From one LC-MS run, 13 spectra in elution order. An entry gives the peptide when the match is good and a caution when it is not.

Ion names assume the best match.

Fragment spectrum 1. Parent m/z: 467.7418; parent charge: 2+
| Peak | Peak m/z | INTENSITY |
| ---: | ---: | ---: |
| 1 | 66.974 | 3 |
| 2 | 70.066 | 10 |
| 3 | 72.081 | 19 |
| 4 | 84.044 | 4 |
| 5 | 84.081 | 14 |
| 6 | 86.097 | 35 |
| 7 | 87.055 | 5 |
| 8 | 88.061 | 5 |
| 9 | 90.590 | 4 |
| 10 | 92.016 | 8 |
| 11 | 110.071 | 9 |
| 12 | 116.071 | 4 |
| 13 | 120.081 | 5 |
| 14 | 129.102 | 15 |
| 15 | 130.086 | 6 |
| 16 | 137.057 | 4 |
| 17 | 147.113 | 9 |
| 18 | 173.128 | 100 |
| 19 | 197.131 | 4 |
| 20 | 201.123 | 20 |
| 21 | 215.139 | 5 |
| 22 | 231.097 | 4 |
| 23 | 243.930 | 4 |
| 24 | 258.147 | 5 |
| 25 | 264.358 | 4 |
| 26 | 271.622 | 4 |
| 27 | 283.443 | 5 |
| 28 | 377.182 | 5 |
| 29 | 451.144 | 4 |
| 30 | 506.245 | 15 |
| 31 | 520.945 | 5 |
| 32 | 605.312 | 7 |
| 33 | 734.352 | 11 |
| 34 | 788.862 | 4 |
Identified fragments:
y1 +K 147.113
y4 +SE[Methyl]E 506.245
y5 +V 605.312
y6 +E 734.352
b2 +SL 201.123
y1-H2O 129.102
y1-NH3 130.086
y2-H2O 258.147
a2 173.128
internal SE[Methyl] 231.097
V immonium 72.081
E-H2O immonium 84.044
K-NH3 immonium 84.081
L/I immonium 86.097
Likeliest peptide: SLEVSE[Methyl]EK - 80%; SLEVSEE[Methyl]K - 10%

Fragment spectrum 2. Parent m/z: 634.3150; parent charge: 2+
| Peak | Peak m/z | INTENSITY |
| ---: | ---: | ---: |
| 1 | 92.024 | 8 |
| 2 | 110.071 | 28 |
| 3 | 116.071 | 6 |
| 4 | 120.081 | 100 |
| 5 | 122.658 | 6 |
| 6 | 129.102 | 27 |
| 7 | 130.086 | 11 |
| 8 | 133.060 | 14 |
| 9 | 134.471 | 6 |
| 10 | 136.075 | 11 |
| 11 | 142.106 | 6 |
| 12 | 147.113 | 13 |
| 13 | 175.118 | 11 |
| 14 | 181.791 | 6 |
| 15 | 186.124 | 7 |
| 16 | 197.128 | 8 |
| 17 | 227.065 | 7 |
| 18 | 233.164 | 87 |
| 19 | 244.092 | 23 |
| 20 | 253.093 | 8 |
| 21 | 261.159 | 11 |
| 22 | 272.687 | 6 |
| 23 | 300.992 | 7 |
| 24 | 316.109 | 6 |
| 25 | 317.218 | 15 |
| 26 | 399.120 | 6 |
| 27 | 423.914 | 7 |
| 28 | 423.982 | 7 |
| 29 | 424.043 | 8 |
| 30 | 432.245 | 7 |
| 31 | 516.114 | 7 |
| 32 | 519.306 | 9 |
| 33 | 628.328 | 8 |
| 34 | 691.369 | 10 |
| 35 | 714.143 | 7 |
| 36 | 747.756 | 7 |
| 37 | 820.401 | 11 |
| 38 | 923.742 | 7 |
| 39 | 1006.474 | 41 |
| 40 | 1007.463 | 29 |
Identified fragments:
y1 +K 147.113
y3 +GI 317.218
y4 +D 432.245
y7 +STA 691.369
y8 +E 820.401
y10 +GE 1006.474
b2 +FI 261.159
y1-H2O 129.102
y1-NH3 130.086
a2 233.164
internal ADG 244.092
F immonium 120.081
Likeliest peptide: FIGEESTADGIK picked at isotope +1 - 99%
Calculated mass: 1265.6139 Da | Explained intensity: 58%

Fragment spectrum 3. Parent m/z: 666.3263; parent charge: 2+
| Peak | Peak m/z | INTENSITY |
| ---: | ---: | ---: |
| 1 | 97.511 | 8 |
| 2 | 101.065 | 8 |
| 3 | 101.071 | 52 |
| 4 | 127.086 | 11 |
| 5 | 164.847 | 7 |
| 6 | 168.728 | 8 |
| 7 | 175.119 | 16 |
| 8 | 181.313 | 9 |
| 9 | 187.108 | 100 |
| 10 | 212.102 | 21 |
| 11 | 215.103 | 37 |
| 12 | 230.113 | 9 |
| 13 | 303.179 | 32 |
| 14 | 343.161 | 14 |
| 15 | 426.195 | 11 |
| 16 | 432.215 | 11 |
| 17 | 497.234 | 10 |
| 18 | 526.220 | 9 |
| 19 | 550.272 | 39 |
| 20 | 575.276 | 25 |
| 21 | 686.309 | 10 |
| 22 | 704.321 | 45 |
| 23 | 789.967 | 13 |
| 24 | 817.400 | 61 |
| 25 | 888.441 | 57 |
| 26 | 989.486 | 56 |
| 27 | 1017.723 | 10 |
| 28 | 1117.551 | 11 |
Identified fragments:
y1 +R 175.119
y2 +Q 303.179
y3 +E 432.215
y4 +E[Methyl] 575.276
y5 +E 704.321
y6 +L 817.400
y7 +A 888.441
y8 +T 989.486
y9 +Q 1117.551
b2 +DV 215.103
b3 +Q 343.161
y5-H2O 686.309
y9-H2O^2 550.272
b4-H2O 426.195
b5-H2O 497.234
a2 187.108
internal QT-H2O 212.102
internal QT 230.113
Q immonium 101.071
Likeliest peptide: DVQTALEE[Methyl]EQR - 75%; DVQTALEEE[Methyl]QR - 15%

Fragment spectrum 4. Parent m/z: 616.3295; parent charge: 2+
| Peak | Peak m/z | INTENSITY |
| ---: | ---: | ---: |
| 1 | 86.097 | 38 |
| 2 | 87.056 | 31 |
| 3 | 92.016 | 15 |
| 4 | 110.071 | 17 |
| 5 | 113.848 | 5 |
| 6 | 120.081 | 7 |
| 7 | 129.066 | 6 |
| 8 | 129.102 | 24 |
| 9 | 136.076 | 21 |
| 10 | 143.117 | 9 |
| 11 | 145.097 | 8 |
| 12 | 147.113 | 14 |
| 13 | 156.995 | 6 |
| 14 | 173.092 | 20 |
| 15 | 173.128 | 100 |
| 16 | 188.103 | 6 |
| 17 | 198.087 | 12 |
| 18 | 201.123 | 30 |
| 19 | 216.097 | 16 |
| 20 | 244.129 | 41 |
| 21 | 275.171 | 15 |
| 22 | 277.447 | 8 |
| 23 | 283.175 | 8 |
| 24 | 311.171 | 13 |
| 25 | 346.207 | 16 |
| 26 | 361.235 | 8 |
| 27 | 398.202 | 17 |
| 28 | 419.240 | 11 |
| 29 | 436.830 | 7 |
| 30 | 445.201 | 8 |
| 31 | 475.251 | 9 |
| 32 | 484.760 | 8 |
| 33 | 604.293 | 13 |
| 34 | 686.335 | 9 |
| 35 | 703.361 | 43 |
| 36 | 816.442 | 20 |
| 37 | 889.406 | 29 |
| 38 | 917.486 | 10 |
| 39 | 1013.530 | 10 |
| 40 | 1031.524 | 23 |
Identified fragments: none
Likeliest peptide: unassigned

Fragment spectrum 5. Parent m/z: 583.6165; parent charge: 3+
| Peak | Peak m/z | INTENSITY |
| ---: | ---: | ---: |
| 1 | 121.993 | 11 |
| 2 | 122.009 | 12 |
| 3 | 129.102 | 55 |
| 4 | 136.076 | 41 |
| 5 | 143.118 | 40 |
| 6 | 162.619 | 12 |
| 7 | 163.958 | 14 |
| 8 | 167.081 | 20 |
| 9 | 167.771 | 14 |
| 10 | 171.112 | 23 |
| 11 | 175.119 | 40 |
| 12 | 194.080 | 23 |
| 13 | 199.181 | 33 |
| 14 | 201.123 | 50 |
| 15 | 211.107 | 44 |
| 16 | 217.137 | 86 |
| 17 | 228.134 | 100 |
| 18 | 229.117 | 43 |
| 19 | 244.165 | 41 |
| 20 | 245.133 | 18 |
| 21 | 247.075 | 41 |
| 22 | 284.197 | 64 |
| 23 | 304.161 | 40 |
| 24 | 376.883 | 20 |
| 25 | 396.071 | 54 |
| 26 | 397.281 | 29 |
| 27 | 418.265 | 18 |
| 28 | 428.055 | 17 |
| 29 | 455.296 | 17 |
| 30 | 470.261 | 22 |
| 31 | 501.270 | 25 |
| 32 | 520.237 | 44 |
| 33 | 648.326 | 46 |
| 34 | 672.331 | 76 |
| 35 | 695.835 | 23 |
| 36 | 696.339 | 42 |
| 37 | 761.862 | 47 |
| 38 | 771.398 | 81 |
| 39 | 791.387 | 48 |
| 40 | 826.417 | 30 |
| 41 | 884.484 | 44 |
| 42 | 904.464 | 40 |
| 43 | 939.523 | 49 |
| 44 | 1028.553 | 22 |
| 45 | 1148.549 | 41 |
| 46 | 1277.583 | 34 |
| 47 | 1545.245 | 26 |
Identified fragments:
y1 +R 175.119
y2 +E 304.161
y4 +SE 520.237
y5 +K 648.326
y6 +E[Methyl] 791.387
y7 +L 904.464
y9 +ED 1148.549
y10 +E 1277.583
y11^2 +I 695.835
b2 +VQ 228.134
b2-NH3 211.107
Likeliest peptide: VQMIEEDLE[Methyl]KSEER - 90%
Calculated mass: 1747.8298 Da | Explained intensity: 28%

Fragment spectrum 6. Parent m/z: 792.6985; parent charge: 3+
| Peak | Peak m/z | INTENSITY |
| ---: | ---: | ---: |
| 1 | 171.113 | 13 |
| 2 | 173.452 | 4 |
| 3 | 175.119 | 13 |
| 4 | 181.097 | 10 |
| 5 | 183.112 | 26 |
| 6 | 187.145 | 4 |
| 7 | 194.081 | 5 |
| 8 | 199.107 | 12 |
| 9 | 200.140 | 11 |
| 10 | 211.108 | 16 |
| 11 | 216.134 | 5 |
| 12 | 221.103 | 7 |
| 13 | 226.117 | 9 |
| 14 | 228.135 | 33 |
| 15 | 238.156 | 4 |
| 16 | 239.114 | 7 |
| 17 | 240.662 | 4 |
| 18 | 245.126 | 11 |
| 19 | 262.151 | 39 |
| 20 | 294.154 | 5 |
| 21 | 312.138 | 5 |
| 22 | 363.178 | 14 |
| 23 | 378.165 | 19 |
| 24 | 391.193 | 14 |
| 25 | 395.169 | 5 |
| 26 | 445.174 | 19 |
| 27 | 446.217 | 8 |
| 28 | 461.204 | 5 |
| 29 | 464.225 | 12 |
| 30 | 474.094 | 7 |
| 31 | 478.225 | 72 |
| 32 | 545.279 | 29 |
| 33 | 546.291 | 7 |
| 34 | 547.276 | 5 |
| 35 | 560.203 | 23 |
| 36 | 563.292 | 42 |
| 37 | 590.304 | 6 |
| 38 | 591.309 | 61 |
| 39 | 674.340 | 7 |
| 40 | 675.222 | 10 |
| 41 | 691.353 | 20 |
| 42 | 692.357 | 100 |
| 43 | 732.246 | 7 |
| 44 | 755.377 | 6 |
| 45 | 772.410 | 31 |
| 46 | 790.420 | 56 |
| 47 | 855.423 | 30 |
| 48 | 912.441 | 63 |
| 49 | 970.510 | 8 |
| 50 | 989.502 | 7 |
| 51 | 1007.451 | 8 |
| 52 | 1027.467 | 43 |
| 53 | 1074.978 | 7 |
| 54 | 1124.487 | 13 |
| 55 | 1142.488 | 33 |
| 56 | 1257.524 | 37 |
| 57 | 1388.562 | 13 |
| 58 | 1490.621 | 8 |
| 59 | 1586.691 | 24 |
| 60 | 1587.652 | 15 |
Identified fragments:
y1 +R 175.119
y2 +S 262.151
y3 +E 391.193
y4 +S 478.225
y5 +L 591.309
y6 +T 692.357
y7 +Y 855.423
y8 +G 912.441
y9 +N[Deamidated] 1027.467
y10 +D 1142.488
y11 +D 1257.524
y12 +M 1388.562
y19^2 1074.978
b2 +LN 228.135
b5 +PQH 590.304
b6 +T 691.353
b7 +V 790.420
y2-NH3 245.126
y4-NH3 461.204
y6-H2O 674.340
y10-H2O 1124.487
b2-NH3 211.108
b7-H2O 772.410
b9-H2O 970.510
a2 200.140
internal PT-CO 171.113
internal PT-H2O 181.097
internal PT 199.107
internal HT-H2O 221.103
internal PQ 226.117
internal HT 239.114
internal PQH 363.178
internal PTMD 445.174
internal PQHT 464.225
internal PTMDD 560.203
internal PQHTV 563.292
Likeliest peptide: LNPQHTVPTMDDN[Deamidated]GYTLSESR - 99%
Calculated mass: 2375.0700 Da | Explained intensity: 80%

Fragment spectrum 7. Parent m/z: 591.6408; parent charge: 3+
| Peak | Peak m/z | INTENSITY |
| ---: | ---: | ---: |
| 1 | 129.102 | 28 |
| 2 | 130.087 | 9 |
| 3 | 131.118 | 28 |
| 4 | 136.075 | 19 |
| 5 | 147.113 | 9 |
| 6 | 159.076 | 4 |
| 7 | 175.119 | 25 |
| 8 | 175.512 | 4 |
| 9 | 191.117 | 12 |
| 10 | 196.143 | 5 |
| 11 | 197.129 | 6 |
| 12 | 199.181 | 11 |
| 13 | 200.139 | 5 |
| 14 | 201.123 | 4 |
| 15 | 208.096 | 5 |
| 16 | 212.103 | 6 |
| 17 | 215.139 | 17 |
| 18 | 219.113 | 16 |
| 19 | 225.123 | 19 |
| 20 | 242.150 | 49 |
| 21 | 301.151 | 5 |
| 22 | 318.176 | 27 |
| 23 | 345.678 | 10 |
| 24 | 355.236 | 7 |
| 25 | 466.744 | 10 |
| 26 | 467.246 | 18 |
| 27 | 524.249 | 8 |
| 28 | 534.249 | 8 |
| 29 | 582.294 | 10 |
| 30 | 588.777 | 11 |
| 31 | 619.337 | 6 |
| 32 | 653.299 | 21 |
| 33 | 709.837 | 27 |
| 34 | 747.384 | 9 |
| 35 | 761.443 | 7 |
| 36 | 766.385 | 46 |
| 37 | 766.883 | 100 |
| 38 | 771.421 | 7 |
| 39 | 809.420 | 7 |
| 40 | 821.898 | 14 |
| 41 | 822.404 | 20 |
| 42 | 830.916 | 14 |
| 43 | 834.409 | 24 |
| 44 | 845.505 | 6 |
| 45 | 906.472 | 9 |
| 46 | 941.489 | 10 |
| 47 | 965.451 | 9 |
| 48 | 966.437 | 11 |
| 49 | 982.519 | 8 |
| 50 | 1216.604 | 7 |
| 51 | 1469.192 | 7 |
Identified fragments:
y1 +R 175.119
y2 +E[Methyl] 318.176
y4 +SE 534.249
y5^2 +R 345.678
y7^2 +LE 466.744
y8^2 +D 524.249
y9^2 +E 588.777
y10^2 +E 653.299
y11^2 +L 709.837
y12^2 +L 766.385
b2 +IQ 242.150
b3 +L 355.236
y2-NH3 301.151
y13-NH3^2 821.898
b2-NH3 225.123
y13-NH3^2 M+1 822.404
Likeliest peptide: IQLLEEDLERSEE[Methyl]R - 90%
Calculated mass: 1771.8952 Da | Explained intensity: 40%

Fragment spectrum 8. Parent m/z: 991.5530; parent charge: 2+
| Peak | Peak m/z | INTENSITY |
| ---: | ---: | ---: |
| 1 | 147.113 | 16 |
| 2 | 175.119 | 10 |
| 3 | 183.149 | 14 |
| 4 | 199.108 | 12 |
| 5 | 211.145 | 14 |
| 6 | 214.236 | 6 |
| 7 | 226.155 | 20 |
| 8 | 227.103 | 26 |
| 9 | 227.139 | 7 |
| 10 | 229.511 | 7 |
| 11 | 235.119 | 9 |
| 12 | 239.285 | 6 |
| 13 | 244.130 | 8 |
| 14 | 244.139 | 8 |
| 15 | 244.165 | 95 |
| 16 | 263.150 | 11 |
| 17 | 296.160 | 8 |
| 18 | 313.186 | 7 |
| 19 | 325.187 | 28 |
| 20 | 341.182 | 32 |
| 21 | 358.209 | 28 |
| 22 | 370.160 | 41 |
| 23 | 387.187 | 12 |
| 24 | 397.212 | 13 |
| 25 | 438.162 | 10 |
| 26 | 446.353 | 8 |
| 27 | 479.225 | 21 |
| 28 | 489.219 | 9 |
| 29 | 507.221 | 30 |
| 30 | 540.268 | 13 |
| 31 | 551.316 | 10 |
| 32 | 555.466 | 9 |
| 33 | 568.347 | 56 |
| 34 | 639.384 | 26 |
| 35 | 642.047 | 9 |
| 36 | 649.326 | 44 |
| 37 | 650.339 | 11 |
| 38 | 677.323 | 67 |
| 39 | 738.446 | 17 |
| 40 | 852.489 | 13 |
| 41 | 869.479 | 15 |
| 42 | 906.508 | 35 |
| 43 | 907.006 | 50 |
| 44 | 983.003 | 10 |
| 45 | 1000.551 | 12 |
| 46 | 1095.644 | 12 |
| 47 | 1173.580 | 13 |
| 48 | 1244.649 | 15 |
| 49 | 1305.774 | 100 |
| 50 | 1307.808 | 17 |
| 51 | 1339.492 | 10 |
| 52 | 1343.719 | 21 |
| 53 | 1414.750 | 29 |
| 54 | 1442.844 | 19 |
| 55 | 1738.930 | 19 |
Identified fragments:
y1 +K 147.113
y2 +P 244.165
y3 +N 358.209
y5 +PL 568.347
y6 +A 639.384
y8 +TE 869.479
y10 +LL 1095.644
y12 +PI 1305.774
y13 +H 1442.844
y16^2 +PEE[Methyl] 906.508
b4 397.212
b5 +E[Methyl] 540.268
b6 +H 677.323
b9 +PIL 1000.551
b12 +LTE 1343.719
b13 +A 1414.750
b16 +PLN 1738.930
y2-H2O 226.155
y2-NH3 227.139
y3-NH3 341.182
y5-NH3 551.316
internal PI-CO 183.149
internal PE-CO 199.108
internal PI 211.145
internal PE 227.103
internal HP 235.119
internal PLN 325.187
internal PEE[Methyl] 370.160
internal PEE[Methyl]H 507.221
y16^2 M+1 907.006
Likeliest peptide: VAPEE[Methyl]HPILLTEAPLNPK - 70%; VAPE[Methyl]EHPILLTEAPLNPK - 20%

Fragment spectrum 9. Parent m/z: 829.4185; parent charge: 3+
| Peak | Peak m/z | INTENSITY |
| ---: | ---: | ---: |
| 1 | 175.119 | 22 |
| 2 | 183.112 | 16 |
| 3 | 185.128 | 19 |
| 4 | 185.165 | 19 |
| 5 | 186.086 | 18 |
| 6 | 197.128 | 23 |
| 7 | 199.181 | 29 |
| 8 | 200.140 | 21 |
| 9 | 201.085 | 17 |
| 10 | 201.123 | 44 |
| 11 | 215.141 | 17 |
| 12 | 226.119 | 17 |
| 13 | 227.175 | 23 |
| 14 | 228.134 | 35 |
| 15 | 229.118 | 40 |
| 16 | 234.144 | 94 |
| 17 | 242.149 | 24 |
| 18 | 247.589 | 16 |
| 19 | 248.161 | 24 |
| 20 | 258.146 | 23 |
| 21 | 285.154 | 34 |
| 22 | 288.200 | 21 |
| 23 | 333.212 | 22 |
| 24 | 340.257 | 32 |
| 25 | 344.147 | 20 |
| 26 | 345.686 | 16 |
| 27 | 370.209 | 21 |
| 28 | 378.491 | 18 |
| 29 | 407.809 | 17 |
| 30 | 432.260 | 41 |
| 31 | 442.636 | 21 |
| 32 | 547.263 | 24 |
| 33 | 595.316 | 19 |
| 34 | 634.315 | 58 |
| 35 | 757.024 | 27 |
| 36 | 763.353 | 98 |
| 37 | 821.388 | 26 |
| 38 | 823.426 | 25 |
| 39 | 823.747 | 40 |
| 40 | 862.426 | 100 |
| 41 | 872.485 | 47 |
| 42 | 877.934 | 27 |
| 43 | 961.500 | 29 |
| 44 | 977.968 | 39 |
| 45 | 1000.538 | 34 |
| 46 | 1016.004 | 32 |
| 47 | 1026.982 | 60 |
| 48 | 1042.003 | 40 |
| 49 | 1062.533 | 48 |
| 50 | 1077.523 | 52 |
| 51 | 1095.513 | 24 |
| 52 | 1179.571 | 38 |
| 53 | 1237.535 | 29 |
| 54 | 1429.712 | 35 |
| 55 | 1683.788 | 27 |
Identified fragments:
y2 +SK 234.144
y3 +V 333.212
y18^2 1016.004
y21^2 +AQQ 1179.571
b2 +KA 200.140
b14^2 821.388
b15^2 +L 877.934
b17^2 +AE 977.968
b18^2 +Q 1042.003
b19^2 +A 1077.523
y5-NH3^2 258.146
b2-NH3 183.112
prec-H2O^3 823.426
prec-NH3^3 823.747
Likeliest peptide: KAQQE[Methyl]LEEAEERADLAEQAVSK - 10%; KAQQELE[Methyl]EAEERADLAEQAVSK - 10%; KAQQELEE[Methyl]AEERADLAEQAVSK - 5%; KAQQELEEAE[Methyl]ERADLAEQAVSK - 5%

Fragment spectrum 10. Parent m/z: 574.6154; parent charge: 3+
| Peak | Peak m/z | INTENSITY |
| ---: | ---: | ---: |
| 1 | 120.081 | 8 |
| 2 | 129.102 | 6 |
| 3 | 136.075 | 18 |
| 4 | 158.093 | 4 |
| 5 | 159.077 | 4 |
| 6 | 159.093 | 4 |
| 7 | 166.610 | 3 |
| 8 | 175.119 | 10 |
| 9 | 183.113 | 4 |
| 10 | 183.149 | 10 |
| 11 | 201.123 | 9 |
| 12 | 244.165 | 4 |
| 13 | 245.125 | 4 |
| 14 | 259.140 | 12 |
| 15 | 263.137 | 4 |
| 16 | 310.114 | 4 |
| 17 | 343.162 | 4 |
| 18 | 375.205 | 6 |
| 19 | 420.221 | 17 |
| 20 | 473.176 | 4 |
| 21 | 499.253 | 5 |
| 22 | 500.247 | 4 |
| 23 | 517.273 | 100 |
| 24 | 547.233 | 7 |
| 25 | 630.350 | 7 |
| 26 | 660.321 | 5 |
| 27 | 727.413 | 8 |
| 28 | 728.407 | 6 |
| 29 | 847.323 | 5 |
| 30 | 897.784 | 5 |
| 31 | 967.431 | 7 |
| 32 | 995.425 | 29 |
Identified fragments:
y1 +R 175.119
y4 +SAS 420.221
y5 +P 517.273
y5^2 259.140
y7 +PL 727.413
b5 660.321
b8 +N[Deamidated]GY 995.425
y1-NH3 158.093
y2-NH3 245.125
y5-NH3 500.247
a2 201.123
a8 967.431
internal SA 159.077
internal HN[Deamidated]G 310.114
internal PSAS 343.162
internal HN[Deamidated]GY 473.176
internal DFFH 547.233
F immonium 120.081
Y immonium 136.075
Likeliest peptide: IDFFHN[Deamidated]GYPLPSASR - 85%
Calculated mass: 1720.8209 Da | Explained intensity: 79%

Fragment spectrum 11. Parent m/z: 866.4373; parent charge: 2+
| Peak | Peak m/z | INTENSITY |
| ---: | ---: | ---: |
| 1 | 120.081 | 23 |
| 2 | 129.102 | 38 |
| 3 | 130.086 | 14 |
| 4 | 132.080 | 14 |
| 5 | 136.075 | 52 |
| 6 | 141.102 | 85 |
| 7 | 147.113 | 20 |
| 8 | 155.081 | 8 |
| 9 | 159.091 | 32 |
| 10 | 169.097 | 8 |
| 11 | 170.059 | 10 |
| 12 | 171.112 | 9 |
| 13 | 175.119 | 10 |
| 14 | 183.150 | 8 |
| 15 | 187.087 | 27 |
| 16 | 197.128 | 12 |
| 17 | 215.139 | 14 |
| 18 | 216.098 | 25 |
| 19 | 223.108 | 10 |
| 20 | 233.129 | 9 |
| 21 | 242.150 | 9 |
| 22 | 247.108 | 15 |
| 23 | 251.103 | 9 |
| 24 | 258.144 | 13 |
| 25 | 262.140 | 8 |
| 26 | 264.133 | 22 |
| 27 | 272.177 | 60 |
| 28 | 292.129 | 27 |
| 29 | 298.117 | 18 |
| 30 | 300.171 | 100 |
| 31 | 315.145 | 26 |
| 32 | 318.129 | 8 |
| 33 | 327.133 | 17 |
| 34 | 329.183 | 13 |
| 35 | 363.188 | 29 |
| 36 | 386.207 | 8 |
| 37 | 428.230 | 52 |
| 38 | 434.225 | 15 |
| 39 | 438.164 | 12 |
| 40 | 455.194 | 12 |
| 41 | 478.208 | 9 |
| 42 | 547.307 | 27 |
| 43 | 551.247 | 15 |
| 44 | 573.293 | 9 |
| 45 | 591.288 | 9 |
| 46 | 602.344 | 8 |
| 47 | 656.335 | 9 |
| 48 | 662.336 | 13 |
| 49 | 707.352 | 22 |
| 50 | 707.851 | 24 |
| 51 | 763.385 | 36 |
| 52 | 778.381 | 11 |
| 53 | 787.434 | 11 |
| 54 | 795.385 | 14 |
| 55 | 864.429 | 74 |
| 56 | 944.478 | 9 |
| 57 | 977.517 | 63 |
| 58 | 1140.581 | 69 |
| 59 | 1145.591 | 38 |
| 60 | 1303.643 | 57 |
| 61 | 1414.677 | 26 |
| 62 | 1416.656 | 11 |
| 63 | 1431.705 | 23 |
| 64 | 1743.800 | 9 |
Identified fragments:
y1 +K 147.113
y3 +SE 363.188
y4 +A 434.225
y5 +L 547.307
y6 +D 662.336
y7 +T 763.385
y8 +T 864.429
y9 +L 977.517
y10 +Y 1140.581
y11 +Y 1303.643
y12 +Q 1431.705
b2 +LW 300.171
b3 +Q 428.230
b4 +Y 591.288
y1-H2O 129.102
y1-NH3 130.086
y2-H2O 258.144
y12-NH3 1414.677
y12-H2O^2 707.352
a2 272.177
internal LT-H2O 197.128
internal LT 215.139
internal QY-CO 264.133
internal QY 292.129
internal WQ 315.145
internal TTD 318.129
internal YY 327.133
internal QYY 455.194
internal WQY 478.208
Y immonium 136.075
W immonium 159.091
y12-H2O^2 M+1 707.851
Likeliest peptide: LWQYYLTTDLASEK picked at isotope +1 - 99%
Calculated mass: 1729.8563 Da | Explained intensity: 68%

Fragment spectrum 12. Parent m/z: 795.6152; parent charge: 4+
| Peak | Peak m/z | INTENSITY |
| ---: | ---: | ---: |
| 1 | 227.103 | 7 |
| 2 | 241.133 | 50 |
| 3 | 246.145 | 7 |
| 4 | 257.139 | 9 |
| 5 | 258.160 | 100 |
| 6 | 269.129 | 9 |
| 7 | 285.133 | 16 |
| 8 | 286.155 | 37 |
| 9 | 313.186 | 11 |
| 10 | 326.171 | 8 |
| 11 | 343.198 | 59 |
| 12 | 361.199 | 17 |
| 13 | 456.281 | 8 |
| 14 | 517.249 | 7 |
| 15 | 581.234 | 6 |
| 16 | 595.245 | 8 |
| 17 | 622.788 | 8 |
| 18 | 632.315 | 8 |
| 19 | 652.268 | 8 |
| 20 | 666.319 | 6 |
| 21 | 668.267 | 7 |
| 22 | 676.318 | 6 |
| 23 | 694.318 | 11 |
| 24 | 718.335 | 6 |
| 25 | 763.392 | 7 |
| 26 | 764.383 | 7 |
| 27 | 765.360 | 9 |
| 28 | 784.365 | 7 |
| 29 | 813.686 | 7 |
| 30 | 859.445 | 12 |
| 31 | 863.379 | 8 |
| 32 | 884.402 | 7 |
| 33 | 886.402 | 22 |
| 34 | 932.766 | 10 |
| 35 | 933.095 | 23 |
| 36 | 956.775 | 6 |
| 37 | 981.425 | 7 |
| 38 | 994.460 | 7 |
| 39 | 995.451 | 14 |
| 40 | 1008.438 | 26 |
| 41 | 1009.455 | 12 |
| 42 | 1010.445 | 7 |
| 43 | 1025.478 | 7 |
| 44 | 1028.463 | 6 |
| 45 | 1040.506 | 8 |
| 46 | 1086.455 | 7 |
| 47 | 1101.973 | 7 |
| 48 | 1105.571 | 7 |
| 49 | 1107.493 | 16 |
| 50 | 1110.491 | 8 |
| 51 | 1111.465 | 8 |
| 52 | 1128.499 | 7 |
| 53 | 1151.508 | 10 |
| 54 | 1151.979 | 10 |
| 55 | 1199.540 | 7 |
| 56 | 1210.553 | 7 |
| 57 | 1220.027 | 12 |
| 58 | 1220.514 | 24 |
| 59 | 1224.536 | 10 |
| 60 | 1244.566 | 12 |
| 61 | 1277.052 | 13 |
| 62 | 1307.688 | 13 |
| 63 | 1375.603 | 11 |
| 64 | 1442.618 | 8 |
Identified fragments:
y2 +IN 246.145
y3 +P 343.198
y4 +L 456.281
y7 +HEH 859.445
y9 +FV 1105.571
b2 +WV 286.155
b21^2 1111.465
y3-NH3 326.171
y12-NH3^2 718.335
y22-NH3^2 1210.553
b23-H2O^2 1220.514
a2 258.160
internal HEHL 517.249
Likeliest peptide: WVLN[Deamidated]GDGHVASEFAEGGPC[Methylthio]TFVHEHLPIN - 55%

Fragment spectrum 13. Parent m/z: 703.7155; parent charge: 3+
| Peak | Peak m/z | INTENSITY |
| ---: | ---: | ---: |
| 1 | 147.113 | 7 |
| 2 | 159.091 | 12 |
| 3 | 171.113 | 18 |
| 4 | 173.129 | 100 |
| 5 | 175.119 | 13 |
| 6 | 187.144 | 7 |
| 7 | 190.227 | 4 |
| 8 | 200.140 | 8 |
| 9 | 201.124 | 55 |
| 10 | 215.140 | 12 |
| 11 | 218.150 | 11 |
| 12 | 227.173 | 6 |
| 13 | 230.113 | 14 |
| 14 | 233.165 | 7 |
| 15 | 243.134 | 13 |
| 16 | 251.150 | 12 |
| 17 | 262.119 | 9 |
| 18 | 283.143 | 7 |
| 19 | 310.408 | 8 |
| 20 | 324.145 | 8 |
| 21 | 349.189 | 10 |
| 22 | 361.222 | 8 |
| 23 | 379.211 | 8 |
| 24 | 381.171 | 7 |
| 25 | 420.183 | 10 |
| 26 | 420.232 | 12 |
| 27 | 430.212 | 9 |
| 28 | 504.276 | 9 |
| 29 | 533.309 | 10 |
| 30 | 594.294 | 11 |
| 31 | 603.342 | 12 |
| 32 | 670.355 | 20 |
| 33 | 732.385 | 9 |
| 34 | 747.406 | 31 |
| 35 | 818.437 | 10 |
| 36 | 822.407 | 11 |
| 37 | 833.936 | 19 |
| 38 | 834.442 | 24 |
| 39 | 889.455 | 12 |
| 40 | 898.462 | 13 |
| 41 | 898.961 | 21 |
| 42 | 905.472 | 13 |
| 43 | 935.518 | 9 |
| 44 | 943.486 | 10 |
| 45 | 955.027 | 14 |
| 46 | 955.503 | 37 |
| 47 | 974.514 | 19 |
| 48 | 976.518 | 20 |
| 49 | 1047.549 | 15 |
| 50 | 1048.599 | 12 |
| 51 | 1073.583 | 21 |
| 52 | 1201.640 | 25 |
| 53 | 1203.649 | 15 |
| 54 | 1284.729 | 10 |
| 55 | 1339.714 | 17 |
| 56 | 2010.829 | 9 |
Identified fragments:
y1 +R 175.119
y3 +SV 361.222
y5 +LE 603.342
y6 +E 732.385
y8 +E[Methyl]V 974.514
y9 +V 1073.583
y10 +Q 1201.640
y14^2 833.936
y15^2 +E 898.462
b2 +SL 201.124
y15-H2O^2 889.455
a2 173.129
internal QLH 379.211
y14^2 M+1 834.442
y15^2 M+1 898.961
Likeliest peptide: SLLESQLHQVE[Methyl]VELESVR - 80%

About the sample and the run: The sample was taken from Diaphorina citri. Proteins were digested with trypsin. The spectra were recorded on Q Exactive.